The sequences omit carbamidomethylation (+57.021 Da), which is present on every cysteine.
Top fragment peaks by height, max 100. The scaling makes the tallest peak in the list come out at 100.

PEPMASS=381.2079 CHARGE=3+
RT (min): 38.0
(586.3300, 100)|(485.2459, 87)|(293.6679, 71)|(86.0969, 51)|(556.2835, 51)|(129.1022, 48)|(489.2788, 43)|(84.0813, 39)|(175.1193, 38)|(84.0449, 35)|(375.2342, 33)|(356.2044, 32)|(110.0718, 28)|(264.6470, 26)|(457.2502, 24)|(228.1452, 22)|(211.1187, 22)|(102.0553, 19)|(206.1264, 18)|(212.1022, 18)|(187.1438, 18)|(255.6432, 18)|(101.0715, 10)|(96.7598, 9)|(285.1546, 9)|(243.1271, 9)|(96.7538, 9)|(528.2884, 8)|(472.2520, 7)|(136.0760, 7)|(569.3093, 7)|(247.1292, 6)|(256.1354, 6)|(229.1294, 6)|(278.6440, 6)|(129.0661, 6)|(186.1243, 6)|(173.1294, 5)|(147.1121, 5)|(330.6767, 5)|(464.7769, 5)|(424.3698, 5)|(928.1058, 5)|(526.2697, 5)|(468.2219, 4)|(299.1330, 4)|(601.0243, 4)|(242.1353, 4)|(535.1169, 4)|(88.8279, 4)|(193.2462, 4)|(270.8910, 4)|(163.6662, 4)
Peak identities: 175.1193 y1, 375.2342 y3, 489.2788 y4, 586.3300 y5, 293.6679 y5++, 228.1452 b2, 356.2044 b3, 485.2459 b4, 243.1271 b4++, 556.2835 b5, 278.6440 b5++, 472.2520 y4-NH3, 569.3093 y5-NH3, 285.1546 y5-NH3++, 211.1187 b2-NH3, 468.2219 b4-NH3, 457.2502 a4, 528.2884 a5, 212.1022 int(PN), 299.1330 int(PNS), 84.0449 E-H2O immonium, 86.0969 L/I immonium, 101.0715 Q immonium, 102.0553 E immonium
Candidate: ARQEAPNSIR - 99%
Modified residues: none
Calculated mass: 1140.6000 Da
Bonds covered: 7 of 9
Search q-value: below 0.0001
Neutral mass: 1140.602 Da
Order taken from the database: A1-R2, S8-I9

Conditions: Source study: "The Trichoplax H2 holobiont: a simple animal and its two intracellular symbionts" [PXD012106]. Sample organism: Trichoplax sp. H2. Digestion of the proteins employed trypsin. Instrument = Q Exactive; fragmentation = HCD.